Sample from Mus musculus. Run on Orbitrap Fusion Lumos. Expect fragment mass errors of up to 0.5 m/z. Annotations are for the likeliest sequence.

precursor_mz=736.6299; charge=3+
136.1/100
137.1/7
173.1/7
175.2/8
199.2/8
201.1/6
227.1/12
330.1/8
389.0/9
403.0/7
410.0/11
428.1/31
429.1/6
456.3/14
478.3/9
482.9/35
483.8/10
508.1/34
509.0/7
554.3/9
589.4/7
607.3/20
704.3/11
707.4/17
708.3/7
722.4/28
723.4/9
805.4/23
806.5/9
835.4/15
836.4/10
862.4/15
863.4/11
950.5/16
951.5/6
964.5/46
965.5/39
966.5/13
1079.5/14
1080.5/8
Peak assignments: 175.2 y1 +R, 478.3 y4 +TTT, 607.3 y5 +E, 835.4 y7 +LD, 950.5 y8 +D, 1079.5 y9 +E, 554.3 b4, 589.4 y5-H2O, 456.3 b4-H3PO4, 805.4 b7-H3PO4, 722.4 y6 or b6, 806.5 b7-H3PO4 M+1, 836.4 y7 M+1, 951.5 y8 M+1, 1080.5 y9 M+1
Putative peptide: TDRT(+79.97)PAT(+79.97)PEEDLDETTTR
How sure: 65%
Other candidates: T(+79.97)DRTPAT(+79.97)PEEDLDETTTR [30%]
Too few site-determining ions to place the modification firmly.
Neutral mass: 2206.868 Da